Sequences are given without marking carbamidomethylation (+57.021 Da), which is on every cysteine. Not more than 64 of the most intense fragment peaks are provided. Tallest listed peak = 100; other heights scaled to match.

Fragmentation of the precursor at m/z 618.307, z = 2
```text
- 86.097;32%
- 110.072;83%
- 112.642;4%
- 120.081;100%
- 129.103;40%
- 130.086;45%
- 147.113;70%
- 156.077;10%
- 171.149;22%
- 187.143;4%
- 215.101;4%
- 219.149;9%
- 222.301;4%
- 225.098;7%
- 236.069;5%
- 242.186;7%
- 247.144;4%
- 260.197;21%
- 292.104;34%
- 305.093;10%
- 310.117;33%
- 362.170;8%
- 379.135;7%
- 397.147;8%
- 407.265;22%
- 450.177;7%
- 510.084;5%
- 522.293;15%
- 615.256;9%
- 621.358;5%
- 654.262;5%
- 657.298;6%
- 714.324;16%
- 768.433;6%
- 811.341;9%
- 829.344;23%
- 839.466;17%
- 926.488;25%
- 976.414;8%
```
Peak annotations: 86.097 -> L/I immonium | 110.072 -> H immonium | 120.081 -> F immonium | 129.103 -> y1-H2O | 130.086 -> y1-NH3 | 147.113 -> y1 | 215.101 -> int(VD) | 219.149 -> int(FV-CO) | 225.098 -> int(HS) | 242.186 -> y2-H2O | 247.144 -> int(FV) | 260.197 -> y2 | 292.104 -> b3-H2O | 310.117 -> b3 | 362.170 -> int(FVD) | 379.135 -> b4-H2O | 397.147 -> b4 | 407.265 -> y3 | 450.177 -> b5-H2O | 522.293 -> y4 | 615.256 -> b6 | 621.358 -> y5 | 714.324 -> b7 | 768.433 -> y6 | 811.341 -> b8-H2O | 829.344 -> b8 | 839.466 -> y7 | 926.488 -> y8 | 976.414 -> b9
Interpretation: GDHSAFVDFLK (99%)
Elemental formula: C57H82N14O17 | Theoretical neutral mass: 1234.5982 Da | Bonds covered: 8 of 10 | Protein's organism: Sordaria macrospora | Measured neutral mass: 1234.599 Da | Order not shown by the fragments: G1-H3

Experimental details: This one is from Sordaria macrospora. The study compares the proteomes of wild-type Sordaria macrospora sexual spores (ascospores) and vegetative mycelium to understand spore stress resistance. Three biological replicates per stage were analysed by label-free quantitative LC-MS after gel fractionation of each sample. Digestion of the proteins employed trypsin. Peptides were fragmented with HCD and the spectra were recorded on Q Exactive HF.